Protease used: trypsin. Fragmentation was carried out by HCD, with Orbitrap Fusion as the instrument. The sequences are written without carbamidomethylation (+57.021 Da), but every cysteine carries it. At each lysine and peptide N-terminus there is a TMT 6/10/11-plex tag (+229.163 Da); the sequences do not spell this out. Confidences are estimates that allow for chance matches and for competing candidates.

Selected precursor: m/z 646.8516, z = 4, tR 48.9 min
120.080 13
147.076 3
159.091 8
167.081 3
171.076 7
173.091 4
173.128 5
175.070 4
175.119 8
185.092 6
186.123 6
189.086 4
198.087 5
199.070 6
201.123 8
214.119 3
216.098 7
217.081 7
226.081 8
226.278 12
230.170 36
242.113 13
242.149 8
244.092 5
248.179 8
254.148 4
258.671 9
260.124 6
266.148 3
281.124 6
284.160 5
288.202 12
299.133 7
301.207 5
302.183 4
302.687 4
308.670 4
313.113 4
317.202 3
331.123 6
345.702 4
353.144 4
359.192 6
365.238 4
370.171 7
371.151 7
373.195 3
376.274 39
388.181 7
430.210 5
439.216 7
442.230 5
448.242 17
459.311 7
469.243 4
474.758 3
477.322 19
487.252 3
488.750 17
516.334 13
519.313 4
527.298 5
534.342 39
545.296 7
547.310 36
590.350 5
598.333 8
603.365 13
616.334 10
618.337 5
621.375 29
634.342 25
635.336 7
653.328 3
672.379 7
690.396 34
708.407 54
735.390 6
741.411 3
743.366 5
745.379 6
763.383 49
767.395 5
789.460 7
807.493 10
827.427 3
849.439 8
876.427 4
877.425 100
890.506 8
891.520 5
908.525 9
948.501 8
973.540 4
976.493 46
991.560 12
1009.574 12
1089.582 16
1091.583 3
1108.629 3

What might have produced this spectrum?
SMVSENVIQSTAVTTVSSGTK
Conf.: 0.99

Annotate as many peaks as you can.
internal SS-CO	147.08
internal ST-H2O	171.08
internal TA	173.09
internal VT-CO	173.13
internal SS	175.07
internal NV-CO	186.12
internal ST	189.09
internal QS-H2O	198.09
internal SE-H2O	199.07
internal VT	201.12
internal NV	214.12
internal QS	216.10
internal SE	217.08
internal EN-H2O	226.08
tag ion	230.17
internal STA-H2O	242.11
internal IQ	242.15
internal EN	244.09
y3-H2O^2	258.67
internal STA	260.12
y4-H2O^2	302.18
internal SEN-H2O	313.11
b1	317.20
internal SEN	331.12
y5-H2O^2	345.70
internal STAV	359.19
y1	376.27
internal QSTA	388.18
b2	448.24
y2-H2O	459.31
y2	477.32
y3-H2O	516.33
a3	519.31
y3	534.34
b3	547.31
y4-H2O	603.37
b4-H2O	616.33
y4	621.38
b4	634.34
y5-H2O	690.40
y5	708.41
a5	735.39
b5-H2O	745.38
b5	763.38
y6-H2O	789.46
b6	877.43
y7-H2O	890.51
y7	908.53
a7	948.50
b7	976.49
y8-H2O	991.56
y8	1009.57
b8	1089.58
y9	1108.63

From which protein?
Aminoacyl tRNA synthase complex-interacting multifunctional protein 1 (AIMP1, Q12904), residues 90 to 110.

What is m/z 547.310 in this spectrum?
The signal at m/z 547.310 is annotated b3: the first 3 residues (SMV), charge 1+.